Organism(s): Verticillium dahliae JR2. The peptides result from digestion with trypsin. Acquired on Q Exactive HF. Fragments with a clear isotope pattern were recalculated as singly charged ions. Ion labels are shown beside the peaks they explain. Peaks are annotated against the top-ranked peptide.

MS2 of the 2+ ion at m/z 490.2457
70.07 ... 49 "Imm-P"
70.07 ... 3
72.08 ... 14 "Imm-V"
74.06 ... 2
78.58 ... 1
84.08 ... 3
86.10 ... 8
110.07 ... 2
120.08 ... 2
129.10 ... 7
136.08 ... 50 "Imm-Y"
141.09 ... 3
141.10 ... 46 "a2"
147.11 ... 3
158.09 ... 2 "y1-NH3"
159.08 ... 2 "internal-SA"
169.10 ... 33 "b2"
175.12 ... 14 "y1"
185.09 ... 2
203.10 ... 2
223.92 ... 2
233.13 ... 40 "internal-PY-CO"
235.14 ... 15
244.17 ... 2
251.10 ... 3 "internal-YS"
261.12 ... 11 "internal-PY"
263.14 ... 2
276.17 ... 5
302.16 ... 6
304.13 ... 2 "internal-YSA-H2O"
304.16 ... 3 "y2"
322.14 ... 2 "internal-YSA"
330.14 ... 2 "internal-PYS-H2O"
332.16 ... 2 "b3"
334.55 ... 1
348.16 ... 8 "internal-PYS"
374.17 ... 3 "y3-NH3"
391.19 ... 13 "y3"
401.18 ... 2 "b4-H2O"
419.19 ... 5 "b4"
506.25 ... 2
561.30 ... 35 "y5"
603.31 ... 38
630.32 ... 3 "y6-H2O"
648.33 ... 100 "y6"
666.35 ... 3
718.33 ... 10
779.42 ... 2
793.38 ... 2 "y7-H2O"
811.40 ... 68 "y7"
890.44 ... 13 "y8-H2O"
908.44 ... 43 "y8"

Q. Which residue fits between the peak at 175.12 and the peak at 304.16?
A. Measured gap 129.04 versus residue mass 129.04: a match to glutamate (E).

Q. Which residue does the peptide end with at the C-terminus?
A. Arginine (R)

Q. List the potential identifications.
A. APYSAVSER (very strong, 99%)

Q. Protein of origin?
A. Velvet-like protein 1 (vel1, I4E2I1), residues 274 to 282; the same sequence is also encoded elsewhere (other genes: 2).